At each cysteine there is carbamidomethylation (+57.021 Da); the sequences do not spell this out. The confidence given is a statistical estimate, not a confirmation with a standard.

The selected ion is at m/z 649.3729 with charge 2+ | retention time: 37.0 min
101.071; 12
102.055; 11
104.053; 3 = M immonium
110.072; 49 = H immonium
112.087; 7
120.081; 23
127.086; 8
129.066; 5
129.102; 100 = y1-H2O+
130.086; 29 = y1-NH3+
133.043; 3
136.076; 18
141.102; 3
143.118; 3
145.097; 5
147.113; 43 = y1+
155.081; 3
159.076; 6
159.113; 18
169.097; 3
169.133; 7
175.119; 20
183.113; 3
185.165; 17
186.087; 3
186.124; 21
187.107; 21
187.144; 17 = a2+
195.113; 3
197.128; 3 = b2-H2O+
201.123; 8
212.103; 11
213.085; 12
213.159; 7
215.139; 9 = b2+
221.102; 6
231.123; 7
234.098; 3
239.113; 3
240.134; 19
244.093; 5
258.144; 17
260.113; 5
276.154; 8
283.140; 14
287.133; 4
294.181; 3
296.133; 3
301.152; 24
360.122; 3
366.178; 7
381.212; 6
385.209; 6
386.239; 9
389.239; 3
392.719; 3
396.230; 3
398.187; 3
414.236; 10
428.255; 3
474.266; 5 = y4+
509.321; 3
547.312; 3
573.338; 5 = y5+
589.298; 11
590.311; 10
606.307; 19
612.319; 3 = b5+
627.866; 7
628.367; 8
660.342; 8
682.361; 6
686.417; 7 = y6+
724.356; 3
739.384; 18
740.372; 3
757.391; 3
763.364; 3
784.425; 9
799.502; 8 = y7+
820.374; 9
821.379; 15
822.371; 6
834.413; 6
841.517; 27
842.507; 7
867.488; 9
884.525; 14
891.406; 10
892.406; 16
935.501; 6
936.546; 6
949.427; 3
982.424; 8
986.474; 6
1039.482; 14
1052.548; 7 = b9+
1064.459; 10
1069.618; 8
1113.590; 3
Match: TIM[+15.9949]HLIVNNVK - 0.90
Molecular formula: C57H100N16O16S
Mass error: +6.8 ppm
Intensity explained: 28%
Bond coverage: 7 of 10
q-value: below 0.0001
Protein's organism: Dreissena polymorpha
Measured neutral mass: 1296.731 Da
Order not fixed by the main ion series: T1-I2, M3-H4
Apparently also in the isolation window: RKLQEEVDDANMELEK, 3+, precursor 649.65. Ions: y2+ 276.154, y3+ 389.239, y6+ 763.364, b6+ 784.425, y8+ 949.427, y9+ 1064.459

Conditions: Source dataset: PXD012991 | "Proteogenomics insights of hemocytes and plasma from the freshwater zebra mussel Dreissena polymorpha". Source organism: Dreissena polymorpha. The proteins had been digested by trypsin. Analysis was carried out on Q Exactive.